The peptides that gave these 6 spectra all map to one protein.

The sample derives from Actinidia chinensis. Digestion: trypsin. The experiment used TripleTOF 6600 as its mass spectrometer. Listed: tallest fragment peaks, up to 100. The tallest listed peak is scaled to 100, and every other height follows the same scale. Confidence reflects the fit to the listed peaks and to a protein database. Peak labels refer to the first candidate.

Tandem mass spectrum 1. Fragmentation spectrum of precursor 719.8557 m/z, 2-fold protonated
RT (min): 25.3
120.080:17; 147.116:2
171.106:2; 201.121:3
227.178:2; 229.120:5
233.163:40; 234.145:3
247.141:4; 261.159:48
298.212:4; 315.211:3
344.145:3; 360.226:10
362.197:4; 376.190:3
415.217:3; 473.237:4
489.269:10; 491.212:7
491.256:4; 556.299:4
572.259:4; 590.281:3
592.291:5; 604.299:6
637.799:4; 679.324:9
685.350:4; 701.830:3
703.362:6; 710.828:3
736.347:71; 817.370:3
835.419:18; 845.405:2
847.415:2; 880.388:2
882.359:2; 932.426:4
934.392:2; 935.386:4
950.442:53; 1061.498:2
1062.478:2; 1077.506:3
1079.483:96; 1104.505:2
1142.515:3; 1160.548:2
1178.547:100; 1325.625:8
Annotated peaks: 234.145 -> y2 +SK, 362.197 -> y3 +Q, 592.291 -> y5 +TE, 679.324 -> y6 +S, 736.347 -> y7 +G, 835.419 -> y8 +V, 950.442 -> y9 +D, 1079.483 -> y10 +E, 1178.547 -> y11 +V, 1325.625 -> y12 +F, 261.159 -> b2 +IF, 360.226 -> b3 +V, 489.269 -> b4 +E, 604.299 -> b5 +D, 703.362 -> b6 +V, 847.415 -> b8 +GS, 1077.506 -> b10 +TE, 473.237 -> y4-H2O, 932.426 -> y9-H2O, 1160.548 -> y11-H2O, 685.350 -> b6-H2O, 233.163 -> a2, 201.121 -> internal VE-CO, 229.120 -> internal VE, 247.141 -> internal FV, 344.145 -> internal VED, 491.212 -> internal FVED, 120.080 -> Imm-F
Match: IFVEDVGSTEQSK (0.99)

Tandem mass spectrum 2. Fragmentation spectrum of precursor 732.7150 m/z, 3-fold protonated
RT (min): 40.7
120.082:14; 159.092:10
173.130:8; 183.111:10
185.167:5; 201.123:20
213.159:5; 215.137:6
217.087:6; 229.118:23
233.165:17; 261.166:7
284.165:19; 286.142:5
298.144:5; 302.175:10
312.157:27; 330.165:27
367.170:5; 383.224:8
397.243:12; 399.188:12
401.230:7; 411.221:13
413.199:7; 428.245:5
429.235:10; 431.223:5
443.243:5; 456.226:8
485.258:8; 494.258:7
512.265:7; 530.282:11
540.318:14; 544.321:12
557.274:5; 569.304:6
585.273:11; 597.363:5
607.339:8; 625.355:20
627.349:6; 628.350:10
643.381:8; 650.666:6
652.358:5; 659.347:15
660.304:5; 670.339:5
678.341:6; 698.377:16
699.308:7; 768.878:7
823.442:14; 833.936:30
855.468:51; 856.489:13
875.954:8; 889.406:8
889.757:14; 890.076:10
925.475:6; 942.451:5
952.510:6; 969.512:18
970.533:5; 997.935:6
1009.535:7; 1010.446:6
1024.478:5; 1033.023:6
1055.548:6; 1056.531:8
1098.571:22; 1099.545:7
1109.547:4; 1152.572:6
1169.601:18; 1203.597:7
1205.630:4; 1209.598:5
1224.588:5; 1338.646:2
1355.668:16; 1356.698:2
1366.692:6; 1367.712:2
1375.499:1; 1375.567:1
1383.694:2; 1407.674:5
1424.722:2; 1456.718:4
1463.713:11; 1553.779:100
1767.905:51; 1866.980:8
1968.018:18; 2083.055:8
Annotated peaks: 544.321 -> y4, 659.347 -> y5 +D, 855.468 -> y7 +PV, 428.245 -> y7²⁺, 969.512 -> y8 +N, 485.258 -> y8²⁺, 1169.601 -> y10 +AE, 1355.668 -> y11 +W, 678.341 -> y11²⁺, 1456.718 -> y12 +T, 1553.779 -> y13 +P, 833.936 -> y14²⁺ +L, 1767.905 -> y15 +T, 1866.980 -> y16 +V, 1968.018 -> y17 +T, 2083.055 -> y18 +D, 229.118 -> b2 +LD, 330.165 -> b3 +T, 429.235 -> b4 +V, 530.282 -> b5 +T, 1098.571 -> b10, 1152.572 -> y10-NH3, 1338.646 -> y11-NH3, 768.878 -> y13-NH3²⁺, 875.954 -> y15-NH3²⁺, 925.475 -> y16-NH3²⁺, 1033.023 -> y18-H2O²⁺, 312.157 -> b3-H2O, 411.221 -> b4-H2O, 512.265 -> b5-H2O, 625.355 -> b6-H2O, 823.442 -> b8-H2O, 1009.535 -> b9-H2O, 1209.598 -> b11-H2O, 201.123 -> a2, 302.175 -> a3, 215.137 -> internal TL, 456.226 -> internal PTWA, 699.308 -> internal PTWAEN, 120.082 -> Imm-F, 159.092 -> Imm-W
Match: LDTVTLPTWAENPVDFIHK (0.99)

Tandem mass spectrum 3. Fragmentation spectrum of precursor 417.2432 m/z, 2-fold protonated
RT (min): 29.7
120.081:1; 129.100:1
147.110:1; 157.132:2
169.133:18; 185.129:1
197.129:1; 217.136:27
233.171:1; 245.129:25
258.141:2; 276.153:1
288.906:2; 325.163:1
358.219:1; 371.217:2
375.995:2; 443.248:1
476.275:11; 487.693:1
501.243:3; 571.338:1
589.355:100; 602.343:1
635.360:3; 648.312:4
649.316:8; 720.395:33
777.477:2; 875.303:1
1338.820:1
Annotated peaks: 276.153 -> y2 +EK, 476.275 -> y4 +SL, 589.355 -> y5 +L, 720.395 -> y6 +M, 245.129 -> b2 +LM, 358.219 -> b3 +L, 258.141 -> y2-H2O, 571.338 -> y5-H2O, 217.136 -> a2, 443.248 -> internal LSLE
Match: LMLSLEK (0.95)

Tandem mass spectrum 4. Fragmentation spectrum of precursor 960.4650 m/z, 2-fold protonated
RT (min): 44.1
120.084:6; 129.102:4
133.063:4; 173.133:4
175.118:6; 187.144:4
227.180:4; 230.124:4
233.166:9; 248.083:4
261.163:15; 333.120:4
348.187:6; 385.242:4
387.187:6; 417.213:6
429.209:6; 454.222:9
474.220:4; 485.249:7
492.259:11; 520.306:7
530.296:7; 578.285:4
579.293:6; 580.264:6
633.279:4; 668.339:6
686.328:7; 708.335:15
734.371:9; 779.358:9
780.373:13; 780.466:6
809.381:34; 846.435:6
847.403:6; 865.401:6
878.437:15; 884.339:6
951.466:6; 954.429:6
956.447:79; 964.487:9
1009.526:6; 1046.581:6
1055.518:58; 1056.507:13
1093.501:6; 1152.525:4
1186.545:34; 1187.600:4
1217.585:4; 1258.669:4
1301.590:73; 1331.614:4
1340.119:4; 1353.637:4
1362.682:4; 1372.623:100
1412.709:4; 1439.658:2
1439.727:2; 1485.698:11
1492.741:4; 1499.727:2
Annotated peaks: 175.118 -> y1 +R, 492.259 -> y4 +SVM, 579.293 -> y5 +S, 708.335 -> y6 +E, 809.381 -> y7 +T, 956.447 -> y8 +F, 1055.518 -> y9 +V, 1186.545 -> y10 +M, 1301.590 -> y11 +D, 1372.623 -> y12 +A, 1485.698 -> y13 +L, 261.163 -> b2 +LF, 348.187 -> b3 +S, 734.371 -> b7, 865.401 -> b8 +M, 964.487 -> b9 +V, 417.213 -> b4-H2O, 530.296 -> b5-H2O, 847.403 -> b8-H2O, 233.166 -> a2, 951.466 -> parent-H2O²⁺, 387.187 -> internal SLAD, 120.084 -> Imm-F
Match: LFSSLADMVFTESSVMR (0.99)

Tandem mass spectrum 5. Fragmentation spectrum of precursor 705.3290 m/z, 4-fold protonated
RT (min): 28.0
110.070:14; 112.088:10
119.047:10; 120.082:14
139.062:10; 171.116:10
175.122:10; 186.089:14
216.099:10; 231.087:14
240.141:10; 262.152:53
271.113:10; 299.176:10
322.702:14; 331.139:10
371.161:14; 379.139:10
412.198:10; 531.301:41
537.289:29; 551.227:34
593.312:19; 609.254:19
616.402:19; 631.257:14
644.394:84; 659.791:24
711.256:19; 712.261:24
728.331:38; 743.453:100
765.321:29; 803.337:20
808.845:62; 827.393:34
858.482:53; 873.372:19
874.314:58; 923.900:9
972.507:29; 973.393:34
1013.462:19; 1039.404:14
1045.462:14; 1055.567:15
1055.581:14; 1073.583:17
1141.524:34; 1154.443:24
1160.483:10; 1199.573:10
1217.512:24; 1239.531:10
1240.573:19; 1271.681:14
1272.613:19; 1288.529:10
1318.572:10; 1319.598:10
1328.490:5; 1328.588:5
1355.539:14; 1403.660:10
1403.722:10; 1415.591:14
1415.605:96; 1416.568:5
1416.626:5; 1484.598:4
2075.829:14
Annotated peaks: 175.122 -> y1 +R, 262.152 -> y2 +S, 803.337 -> y7, 1045.462 -> y9 +EL, 1160.483 -> y10 +D, 1217.512 -> y11 +G, 609.254 -> y11²⁺, 1318.572 -> y12 +T, 659.791 -> y12²⁺, 1415.605 -> y13 +P, 765.321 -> y14²⁺ +N, 808.845 -> y15²⁺ +S, 873.372 -> y16²⁺ +E, 923.900 -> y17²⁺ +T, 2075.829 -> y19 +DN, 531.301 -> b4, 644.394 -> b5 +I, 322.702 -> b5²⁺, 743.453 -> b6 +V, 858.482 -> b7 +D, 972.507 -> b8 +N, 1073.583 -> b9 +T, 537.289 -> b9²⁺, 1403.722 -> b12 +ESN, 1055.567 -> b9-H2O, 593.312 -> b10-NH3²⁺, 1272.613 -> b11-NH3, 216.099 -> internal NT, 371.161 -> internal PTGD, 110.070 -> Imm-H, 112.088 -> Imm-R-NH3, 120.082 -> Imm-F
Match: RINFIVDNTESNPTGDELDHSSDSR (0.99)

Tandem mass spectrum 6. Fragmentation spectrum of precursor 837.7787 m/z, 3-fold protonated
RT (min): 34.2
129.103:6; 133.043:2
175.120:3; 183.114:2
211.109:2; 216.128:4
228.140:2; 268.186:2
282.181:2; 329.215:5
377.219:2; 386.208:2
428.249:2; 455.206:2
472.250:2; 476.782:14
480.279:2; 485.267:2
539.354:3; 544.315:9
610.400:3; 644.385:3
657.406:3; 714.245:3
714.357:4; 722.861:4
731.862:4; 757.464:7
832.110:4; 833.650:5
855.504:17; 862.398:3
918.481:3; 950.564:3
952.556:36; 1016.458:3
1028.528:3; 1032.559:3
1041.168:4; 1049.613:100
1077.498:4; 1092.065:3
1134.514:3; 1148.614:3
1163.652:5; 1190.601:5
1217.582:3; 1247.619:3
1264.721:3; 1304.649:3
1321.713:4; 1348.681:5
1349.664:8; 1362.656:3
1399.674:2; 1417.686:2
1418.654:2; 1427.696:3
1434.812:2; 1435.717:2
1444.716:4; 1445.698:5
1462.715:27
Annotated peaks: 175.120 -> y1 +R, 544.315 -> y5, 657.406 -> y6 +I, 855.504 -> y8 +PT, 428.249 -> y8²⁺, 952.556 -> y9 +P, 476.782 -> y9²⁺, 1049.613 -> y10 +P, 1163.652 -> y11 +N, 1264.721 -> y12 +T, 1321.713 -> y13 +G, 1434.812 -> y14 +I, 1092.065 -> y20²⁺, 329.215 -> b3 +ISK, 539.354 -> b5 +PL, 610.400 -> b6 +A, 757.464 -> b7 +F, 1190.601 -> b10 +C(cam)C(cam)I, 1247.619 -> b11 +G, 1348.681 -> b12 +T, 1462.715 -> b13 +N, 731.862 -> b13²⁺, 183.114 -> b2-H2O, 1444.716 -> b13-H2O, 1445.698 -> b13-NH3, 722.861 -> b13-H2O²⁺, 832.110 -> parent-NH3³⁺, 282.181 -> internal PLA, 480.279 -> internal PPTIA, 133.043 -> Imm-C(cam)
Match: ISKPLAFC(cam)C(cam)IGTNPPPTIAGLQR (0.99)

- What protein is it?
  BEACH domain-containing protein (CEY00_Acc14608, A0A2R6QSA9).